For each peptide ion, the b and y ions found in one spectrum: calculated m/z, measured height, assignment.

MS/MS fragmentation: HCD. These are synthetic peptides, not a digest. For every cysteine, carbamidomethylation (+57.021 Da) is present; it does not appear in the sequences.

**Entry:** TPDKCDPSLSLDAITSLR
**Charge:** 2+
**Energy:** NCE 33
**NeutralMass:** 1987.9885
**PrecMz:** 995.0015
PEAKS
175.119 ... 9% <y1>
199.108 ... 8% <b2>
288.203 ... 2% <y2>
314.135 ... 9% <b3>
375.235 ... 2% <y3>
442.230 ... 15% <b4>
476.283 ... 7% <y4>
589.367 ... 3% <y5>
602.260 ... 7% <b5>
636.862 ... 1% <y12++>
660.404 ... 31% <y6>
700.822 ... 1% <b13++>
717.287 ... 28% <b6>
775.431 ... 6% <y7>
838.438 ... 9% <y15++>
888.515 ... 6% <y8>
895.951 ... 3% <y16++>
901.372 ... 1% <b8>
944.478 ... 10% <y17++>
975.547 ... 19% <y9>
1014.456 ... 3% <b9>
1088.631 ... 5% <y10>
1101.488 ... 1% <b10>
1175.663 ... 7% <y11>
1272.716 ... 100% <y12>
1329.599 ... 3% <b12>
1387.743 ... 20% <y13>
1547.773 ... 21% <y14>
1675.868 ... 2% <y15>
1790.895 ... 3% <y16>

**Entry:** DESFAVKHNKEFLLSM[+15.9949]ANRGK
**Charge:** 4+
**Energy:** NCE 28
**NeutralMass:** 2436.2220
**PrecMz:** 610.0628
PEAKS
147.113 ... 6% <y1>
204.134 ... 2% <y2>
245.077 ... 56% <b2>
332.109 ... 12% <b3>
346.679 ... 4% <y6++>
390.195 ... 9% <y7++>
446.737 ... 2% <y8++>
474.278 ... 5% <y4>
503.279 ... 3% <y9++>
508.605 ... 3% <y13+++>
514.743 ... 3% <b9++>
545.315 ... 15% <y5>
550.214 ... 3% <b5>
553.623 ... 1% <b14+++>
554.291 ... 11% <y14+++>
576.813 ... 19% <y10++>
596.989 ... 12% <y15+++>
630.012 ... 12% <y16+++>
641.335 ... 10% <y11++>
643.312 ... 3% <b11++>
653.691 ... 36% <y17+++>
692.351 ... 8% <y6>
702.714 ... 29% <y18+++>
705.382 ... 6% <y12++>
731.725 ... 100% <y19+++>
762.404 ... 7% <y13++>
764.379 ... 2% <b20+++>
773.388 ... 8% <b13++>
774.739 ... 2% <y20+++>
779.383 ... 16% <y7>
829.930 ... 5% <b14++>
830.933 ... 12% <y14++>
894.981 ... 5% <y15++>
1005.551 ... 2% <y9>

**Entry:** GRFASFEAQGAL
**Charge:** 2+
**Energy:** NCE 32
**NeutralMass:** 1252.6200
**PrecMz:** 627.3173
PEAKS
132.102 ... 45% <y1>
203.139 ... 21% <y2>
214.130 ... 4% <b2>
260.160 ... 8% <y3>
333.672 ... 3% <b6++>
361.198 ... 2% <b3>
388.219 ... 6% <y4>
398.193 ... 14% <b7++>
432.235 ... 10% <b4>
433.711 ... 24% <b8++>
459.256 ... 2% <y5>
497.741 ... 7% <b9++>
519.267 ... 12% <b5>
526.251 ... 42% <b10++>
561.770 ... 2% <b11++>
666.336 ... 28% <b6>
795.378 ... 100% <b7>
822.399 ... 2% <y8>
866.416 ... 59% <b8>
893.436 ... 1% <y9>
994.474 ... 61% <b9>
1051.496 ... 49% <b10>
1122.533 ... 21% <b11>

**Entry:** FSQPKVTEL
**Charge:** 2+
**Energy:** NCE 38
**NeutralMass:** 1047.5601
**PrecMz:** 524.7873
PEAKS
132.102 ... 93% <y1>
235.108 ... 31% <b2>
261.145 ... 9% <y2>
343.708 ... 2% <y6++>
362.192 ... 11% <y3>
363.166 ... 9% <b3>
460.219 ... 3% <b4>
461.261 ... 7% <y4>
588.314 ... 5% <b5>
589.356 ... 20% <y5>
686.408 ... 100% <y6>
788.430 ... 9% <b7>
814.467 ... 1% <y7>
901.499 ... 5% <y8>
917.473 ... 5% <b8>

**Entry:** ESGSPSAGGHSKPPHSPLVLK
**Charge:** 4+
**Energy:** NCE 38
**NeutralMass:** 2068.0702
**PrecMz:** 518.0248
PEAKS
147.113 ... 58% <y1>
217.082 ... 100% <b2>
260.197 ... 37% <y2>
359.265 ... 12% <y3>
397.250 ... 15% <y7++>
445.777 ... 9% <y8++>
447.266 ... 4% <y12+++>
472.349 ... 4% <y4>
485.281 ... 7% <y14+++>
494.303 ... 47% <y9++>
508.960 ... 10% <y15+++>
537.970 ... 15% <y16+++>
569.402 ... 32% <y5>
570.321 ... 37% <y17+++>
601.866 ... 4% <y11++>
618.339 ... 8% <y19+++>
656.434 ... 18% <y6>
670.396 ... 7% <y12++>
698.907 ... 5% <y13++>
727.417 ... 25% <y14++>
762.936 ... 18% <y15++>
793.493 ... 10% <y7>
806.452 ... 24% <y16++>
854.978 ... 6% <y17++>
890.546 ... 16% <y8>
987.599 ... 50% <y9>
1115.693 ... 4% <y10>
1202.726 ... 7% <y11>

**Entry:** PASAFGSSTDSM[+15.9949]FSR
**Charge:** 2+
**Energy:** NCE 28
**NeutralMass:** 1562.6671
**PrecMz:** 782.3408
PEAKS
169.097 ... 49% <b2>
175.119 ... 6% <y1>
256.129 ... 52% <b3>
262.151 ... 5% <y2>
327.166 ... 62% <b4>
409.219 ... 7% <y3>
474.235 ... 30% <b5>
531.256 ... 6% <b6>
618.288 ... 7% <b7>
619.261 ... 11% <y11++>
643.287 ... 24% <y5>
654.780 ... 3% <y12++>
698.296 ... 4% <y13++>
705.320 ... 2% <b8>
733.814 ... 4% <y14++>
758.314 ... 13% <y6>
859.361 ... 18% <y7>
921.395 ... 8% <b10>
946.393 ... 32% <y8>
1033.426 ... 29% <y9>
1090.447 ... 100% <y10>
1237.515 ... 59% <y11>
1308.552 ... 20% <y12>
1395.584 ... 30% <y13>
1466.622 ... 11% <y14>